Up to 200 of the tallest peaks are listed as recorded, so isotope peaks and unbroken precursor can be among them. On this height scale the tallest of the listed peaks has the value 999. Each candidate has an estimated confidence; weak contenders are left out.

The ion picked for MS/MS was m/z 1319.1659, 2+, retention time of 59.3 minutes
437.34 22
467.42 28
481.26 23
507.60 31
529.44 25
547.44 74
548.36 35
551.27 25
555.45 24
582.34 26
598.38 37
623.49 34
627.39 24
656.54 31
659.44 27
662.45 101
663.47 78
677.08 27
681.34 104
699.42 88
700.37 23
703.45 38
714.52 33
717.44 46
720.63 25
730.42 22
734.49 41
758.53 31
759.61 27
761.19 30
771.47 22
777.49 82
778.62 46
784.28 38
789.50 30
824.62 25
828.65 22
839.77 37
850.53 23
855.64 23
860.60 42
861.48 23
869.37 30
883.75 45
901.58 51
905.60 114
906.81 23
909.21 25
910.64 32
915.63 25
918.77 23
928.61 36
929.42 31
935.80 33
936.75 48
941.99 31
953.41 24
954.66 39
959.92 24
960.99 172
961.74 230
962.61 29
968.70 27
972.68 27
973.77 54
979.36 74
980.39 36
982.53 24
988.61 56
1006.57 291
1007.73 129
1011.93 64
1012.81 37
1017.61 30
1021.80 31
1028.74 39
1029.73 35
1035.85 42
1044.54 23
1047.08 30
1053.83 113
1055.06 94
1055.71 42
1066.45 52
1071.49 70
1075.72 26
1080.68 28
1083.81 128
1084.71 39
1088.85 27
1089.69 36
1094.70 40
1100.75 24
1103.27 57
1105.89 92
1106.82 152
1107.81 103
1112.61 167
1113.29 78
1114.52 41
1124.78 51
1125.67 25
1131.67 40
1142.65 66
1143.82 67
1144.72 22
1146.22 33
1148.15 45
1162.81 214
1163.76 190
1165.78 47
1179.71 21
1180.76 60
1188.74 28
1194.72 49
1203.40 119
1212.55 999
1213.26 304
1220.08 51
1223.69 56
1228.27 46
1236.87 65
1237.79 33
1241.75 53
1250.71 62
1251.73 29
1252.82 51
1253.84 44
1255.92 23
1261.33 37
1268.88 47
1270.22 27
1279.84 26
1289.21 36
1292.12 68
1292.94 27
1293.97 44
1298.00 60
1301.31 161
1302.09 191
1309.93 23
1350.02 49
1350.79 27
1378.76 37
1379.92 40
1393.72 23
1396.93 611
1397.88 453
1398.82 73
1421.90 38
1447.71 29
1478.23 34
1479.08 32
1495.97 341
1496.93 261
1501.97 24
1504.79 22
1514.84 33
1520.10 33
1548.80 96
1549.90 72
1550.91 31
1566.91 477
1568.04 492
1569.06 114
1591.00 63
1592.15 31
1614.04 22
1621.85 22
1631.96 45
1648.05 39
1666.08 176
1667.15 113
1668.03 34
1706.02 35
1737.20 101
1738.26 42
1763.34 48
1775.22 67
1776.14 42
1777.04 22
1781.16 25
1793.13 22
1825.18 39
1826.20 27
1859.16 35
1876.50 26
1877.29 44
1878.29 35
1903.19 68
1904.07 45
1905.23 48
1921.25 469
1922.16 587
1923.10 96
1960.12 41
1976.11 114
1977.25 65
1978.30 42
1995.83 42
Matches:
#1 VDVTGGSTPSAVAVSGFVTKDDTDLAK (prob. 99%)
Mods: none | Chemical formula: C113H185N29O43 | Monoisotopic mass: 2636.3181 Da | Error: -0.3 ppm | Intensity explained: 52% | Source protein: Precursor of the S-layer proteins (slpA, Q183M8) | Species: Clostridioides difficile
Assignments:
  547.44 y5
  548.36 y5+i
  598.38 b7-H2O
  662.45 y6
  699.42 b8-H2O
  700.37 b8-H2O+i
  717.44 b8
  777.49 y7
  778.62 y7+i
  901.58 b10
  905.60 y8
  954.66 b11-H2O
  960.99 y19^2
  972.68 b11
  1006.57 y9
  1007.73 y9+i
  1053.83 b12-H2O
  1083.81 y22^2
  1105.89 y10
  1124.78 b13-H2O
  1125.67 b13-H2O+i
  1162.81 y24^2
  1203.40 y25-H2O^2
  1212.55 y25^2
  1241.75 b14
  1252.82 y11
  1253.84 y11+i
  1309.93 y12
  1396.93 y13
  1397.88 y13+i
  1495.97 y14
  1496.93 y14+i
  1566.91 y15
  1568.04 y15+i
  1614.04 b18-H2O
  1631.96 b18
  1648.05 y16-H2O
  1666.08 y16
  1667.15 y16+i
  1737.20 y17
  1738.26 y17+i
  1903.19 y19-H2O
  1921.25 y19
  1922.16 y19+i
  1976.11 b21
  1977.25 b21+i

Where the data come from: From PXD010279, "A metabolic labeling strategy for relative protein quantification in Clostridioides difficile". The sample under study is from Clostridioides difficile 630. Sample details: strain: 630Δerm; material: cells; extract: cytosolic protein fraction; medium: brain heart infusion (BHI) complex medium; time: late exponential phase; internal standard: 15N-labelled cells grown on 15N-CDCM. Digestion: trypsin. Recorded with CID fragmentation (instrument: LTQ Orbitrap Velos). Fragment m/z values are accurate only to about 0.5.